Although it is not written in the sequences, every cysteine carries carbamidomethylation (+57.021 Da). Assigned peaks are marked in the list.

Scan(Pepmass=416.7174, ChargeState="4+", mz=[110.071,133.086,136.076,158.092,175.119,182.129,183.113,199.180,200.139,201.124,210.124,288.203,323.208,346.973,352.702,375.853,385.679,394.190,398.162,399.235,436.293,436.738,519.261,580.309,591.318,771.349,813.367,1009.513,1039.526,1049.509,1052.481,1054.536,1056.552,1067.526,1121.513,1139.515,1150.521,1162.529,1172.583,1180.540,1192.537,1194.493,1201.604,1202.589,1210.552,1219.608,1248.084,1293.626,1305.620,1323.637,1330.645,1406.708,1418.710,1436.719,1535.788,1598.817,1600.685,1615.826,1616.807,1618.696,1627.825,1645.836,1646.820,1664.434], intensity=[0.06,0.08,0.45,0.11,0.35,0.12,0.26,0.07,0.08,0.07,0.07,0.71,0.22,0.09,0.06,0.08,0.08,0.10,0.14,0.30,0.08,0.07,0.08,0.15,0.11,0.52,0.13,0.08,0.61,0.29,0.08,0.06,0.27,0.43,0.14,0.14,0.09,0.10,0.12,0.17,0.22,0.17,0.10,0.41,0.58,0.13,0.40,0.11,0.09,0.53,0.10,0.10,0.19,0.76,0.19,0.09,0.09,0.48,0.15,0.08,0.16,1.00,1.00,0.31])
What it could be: unknown
Precursor neutral mass: 1662.840 Da

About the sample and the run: Sample origin: Homo sapiens. Sample details: strain: Jurkat T cells with Raji B cells; material: cell lysate; extract: Strep-Tactin affinity purification of PD-1 complexes. Enzyme: trypsin. The instrument was Orbitrap Fusion Lumos. Multiply charged fragments may be listed at their singly charged m/z, since the data were charge-deconvoluted.